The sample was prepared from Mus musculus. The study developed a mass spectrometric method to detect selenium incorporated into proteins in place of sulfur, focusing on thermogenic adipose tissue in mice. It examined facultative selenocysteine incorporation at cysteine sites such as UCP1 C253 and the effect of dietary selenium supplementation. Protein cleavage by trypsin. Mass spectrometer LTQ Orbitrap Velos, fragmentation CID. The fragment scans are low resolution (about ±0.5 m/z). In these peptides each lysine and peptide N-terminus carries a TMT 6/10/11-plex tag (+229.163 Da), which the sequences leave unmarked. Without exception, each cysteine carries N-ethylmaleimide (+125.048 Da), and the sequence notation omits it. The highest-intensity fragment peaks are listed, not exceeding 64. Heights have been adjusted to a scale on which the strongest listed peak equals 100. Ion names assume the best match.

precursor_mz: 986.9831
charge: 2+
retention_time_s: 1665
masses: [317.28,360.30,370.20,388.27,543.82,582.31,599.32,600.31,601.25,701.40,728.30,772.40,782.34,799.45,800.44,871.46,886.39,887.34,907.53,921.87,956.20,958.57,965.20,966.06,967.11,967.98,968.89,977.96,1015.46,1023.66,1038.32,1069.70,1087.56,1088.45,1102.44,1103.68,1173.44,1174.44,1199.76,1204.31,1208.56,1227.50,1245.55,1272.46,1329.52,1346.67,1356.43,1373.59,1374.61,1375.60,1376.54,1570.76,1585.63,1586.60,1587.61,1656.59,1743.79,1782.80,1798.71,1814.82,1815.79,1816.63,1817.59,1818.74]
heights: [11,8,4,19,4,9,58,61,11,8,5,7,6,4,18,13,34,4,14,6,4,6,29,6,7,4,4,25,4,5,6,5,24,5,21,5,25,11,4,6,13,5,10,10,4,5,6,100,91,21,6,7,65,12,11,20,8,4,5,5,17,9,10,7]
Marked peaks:
- y4, 599.32
- y5, 728.30
- y6, 799.45
- y7, 886.39
- y8, 1015.46
- y9, 1102.44
- y10, 1173.44
- y11, 1272.46
- y12, 1373.59
- y14, 1585.63
- y15, 1656.59
- b1, 317.28
- b2, 388.27
- b4, 600.31
- b5, 701.40
- b6, 800.44
- b7, 871.46
- b8, 958.57
- b9, 1087.56
- b11, 1245.55
- b14, 1570.76
- b15, 1798.71
- b2-H2O, 370.20
- b4-H2O, 582.31
- b11-H2O, 1227.50
- a2, 360.30
- a6, 772.40
- a12, 1346.67
- precursor-H2O^2+, 977.96
- b4 isotope, 601.25
- y7 isotope, 887.34
- b9 isotope, 1088.45
- y10 isotope, 1174.44
- y14 isotope, 1586.60
Possible identities:
1. SAPDTVASESAEPVCR (prob. 0.99)
Modified residues: only the fixed ones | Molecular formula: C79[13C]4H134N21[15N]O31S | Precursor mass error: +5.4 ppm | Matched intensity: 66% | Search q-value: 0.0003 | From protein: Ubiquitin carboxyl-terminal hydrolase 16 (Usp16, Q99LG0) | Position in protein: 10-25 | Measured neutral mass: 1971.952 Da | Residues whose order the peaks leave open: P3-D4, P13-V14